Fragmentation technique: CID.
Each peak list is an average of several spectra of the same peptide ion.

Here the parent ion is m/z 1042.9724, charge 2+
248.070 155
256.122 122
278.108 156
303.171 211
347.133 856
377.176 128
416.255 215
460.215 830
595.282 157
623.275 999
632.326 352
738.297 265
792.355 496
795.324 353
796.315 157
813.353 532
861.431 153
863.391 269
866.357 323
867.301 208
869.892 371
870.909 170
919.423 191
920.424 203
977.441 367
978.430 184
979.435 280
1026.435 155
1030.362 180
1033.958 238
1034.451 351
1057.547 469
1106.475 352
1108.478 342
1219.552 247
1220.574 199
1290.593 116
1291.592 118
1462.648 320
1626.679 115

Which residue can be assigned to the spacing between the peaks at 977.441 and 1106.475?
Peak-to-peak difference 129.034; matches glutamate (E), residue mass 129.043.

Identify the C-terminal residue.
R, arginine.

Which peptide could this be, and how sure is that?
#1 SC[Carbamidomethyl]VLYN[Deamidated]GALENAC[Carbamidomethyl]SELGAR (prob. 99%)

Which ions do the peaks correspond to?
- b2, 248.070
- y3, 303.171
- b3, 347.133
- y4, 416.255
- b4, 460.215
- a5, 595.282
- b5, 623.275
- y6, 632.326
- b6, 738.297
- y7, 792.355
- b7, 795.324
- b7 iso1, 796.315
- y15++, 813.353
- y8, 863.391
- b8, 866.357
- y16++, 869.892
- y17++, 919.423
- y9, 977.441
- y9 iso1, 978.430
- b9, 979.435
- prec-H2O++, 1033.958
- prec-NH3++, 1034.451
- y10, 1106.475
- b10, 1108.478
- y11, 1219.552
- y11 iso1, 1220.574
- y12, 1290.593
- y12 iso1, 1291.592
- y14, 1462.648

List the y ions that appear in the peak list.
y3, y4, y6, y7, y8, y9, y10, y11, y12, y14, y15, y16 and y17.

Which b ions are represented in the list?
b2, b3, b4, b5, b6, b7, b8, b9 and b10.

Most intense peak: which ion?
The m/z 623.275 peak is b5, meaning the first 5 residues (SCVLY), charge 1+.